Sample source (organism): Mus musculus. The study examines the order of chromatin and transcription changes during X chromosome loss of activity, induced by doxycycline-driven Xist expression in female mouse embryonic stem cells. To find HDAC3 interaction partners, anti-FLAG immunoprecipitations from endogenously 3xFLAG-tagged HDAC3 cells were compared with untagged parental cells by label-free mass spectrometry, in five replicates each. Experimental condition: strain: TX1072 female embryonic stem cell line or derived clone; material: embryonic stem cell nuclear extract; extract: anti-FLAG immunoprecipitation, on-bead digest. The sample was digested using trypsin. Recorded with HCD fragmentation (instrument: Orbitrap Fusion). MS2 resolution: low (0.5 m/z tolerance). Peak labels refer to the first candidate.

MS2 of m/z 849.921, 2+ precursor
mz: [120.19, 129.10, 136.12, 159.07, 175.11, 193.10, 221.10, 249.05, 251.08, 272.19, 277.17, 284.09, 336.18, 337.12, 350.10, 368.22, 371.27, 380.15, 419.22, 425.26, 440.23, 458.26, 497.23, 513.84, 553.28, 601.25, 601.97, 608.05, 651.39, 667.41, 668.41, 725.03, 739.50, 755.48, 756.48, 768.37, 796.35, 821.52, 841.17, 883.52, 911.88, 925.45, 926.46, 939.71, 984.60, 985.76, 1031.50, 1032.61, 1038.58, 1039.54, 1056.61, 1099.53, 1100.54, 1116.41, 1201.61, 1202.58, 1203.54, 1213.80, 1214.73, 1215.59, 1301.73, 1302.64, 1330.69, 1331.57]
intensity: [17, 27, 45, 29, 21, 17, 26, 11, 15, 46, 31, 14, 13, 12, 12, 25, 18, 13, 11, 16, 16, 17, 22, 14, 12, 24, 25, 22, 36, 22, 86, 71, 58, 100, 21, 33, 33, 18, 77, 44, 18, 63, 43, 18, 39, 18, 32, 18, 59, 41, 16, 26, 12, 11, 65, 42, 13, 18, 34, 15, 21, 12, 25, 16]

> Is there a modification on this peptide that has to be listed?
No.

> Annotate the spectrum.
175.11 [y1], 272.19 [y2], 371.27 [y3], 458.26 [y4], 668.41 [y6], 755.48 [y7], 883.52 [y8], 984.60 [y9], 1099.53 [y10], 1214.73 [y11], 608.05 [y11^2+], 1301.73 [y12], 725.03 [y13^2+], 768.37 [y14^2+], 251.08 [b2], 1031.50 [b9], 440.23 [y4-H2O], 553.28 [y5-H2O], 380.15 [b3-H2O], 651.39 [y12^2+ or y6-NH3], 841.17 [parent-H2O^2+], 120.19 [imm. F], 756.48 [y7 isotope], 985.76 [y9 isotope], 1032.61 [b9 isotope], 1100.54 [y10 isotope], 1215.59 [y11 isotope], 1302.64 [y12 isotope]

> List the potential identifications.
YSFSDDTKSPLSVPR
Estimated confidence: secure

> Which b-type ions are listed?
b2 and b9.

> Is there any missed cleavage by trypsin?
Missed after K8; count 1.

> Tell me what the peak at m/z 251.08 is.
The peak at m/z 251.08 is assigned to b2, which represents the first 2 residues (YS), charge 1+.